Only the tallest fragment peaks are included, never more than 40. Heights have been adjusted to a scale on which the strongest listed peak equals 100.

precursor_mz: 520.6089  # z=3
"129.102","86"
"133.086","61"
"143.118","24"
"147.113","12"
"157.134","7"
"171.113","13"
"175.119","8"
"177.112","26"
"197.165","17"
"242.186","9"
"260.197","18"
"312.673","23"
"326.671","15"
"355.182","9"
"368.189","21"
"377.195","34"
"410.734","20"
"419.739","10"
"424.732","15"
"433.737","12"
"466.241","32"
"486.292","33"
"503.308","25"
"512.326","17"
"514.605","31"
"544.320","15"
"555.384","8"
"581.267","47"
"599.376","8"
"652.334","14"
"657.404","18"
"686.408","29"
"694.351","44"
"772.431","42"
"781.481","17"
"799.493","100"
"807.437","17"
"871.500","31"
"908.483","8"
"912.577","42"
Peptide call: MNRLHTLIDGFSR
Conf.: almost certain
Modifications: none | Calculated mass: 1558.8038 Da | Precursor mass error: +0.7 ppm | Share of listed intensity explained: 29% | Bonds covered: 6 of 12 | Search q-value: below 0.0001 | From protein: Bifunctional protein HldE (hldE, B2UNE1) | Protein positions: 1-13 | Residues the ladder does not order: M1-H5, G10-S12
Assignments: 175.12: y1, 326.67: b5 2+, 368.19: b6-H2O 2+, 377.20: b6 2+, 424.73: b7-H2O 2+, 433.74: b7 2+, 466.24: y4, 514.61: parent-H2O 3+, 581.27: y5, 652.33: b5, 694.35: y6, 807.44: y7, 908.48: y8
Probable co-eluting peptide: KILSLPELK (2+, m/z 520.84): 147.11: y1, 242.19: b2, 260.20: y2, 486.29: y4, 555.38: b5, 599.38: y5, 686.41: y6, 781.48: b7, 799.49: y7, 912.58: y8

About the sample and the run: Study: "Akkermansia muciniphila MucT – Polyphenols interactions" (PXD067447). Sample origin: Akkermansia muciniphila ATCC BAA-835. Sample conditions: strain: MucT (ATCC BAA-835); material: cells; medium: basal medium; treatment: vehicle control; time: 21 h. The digest was prepared with trypsin. Acquisition: HCD on Orbitrap Exploris 480.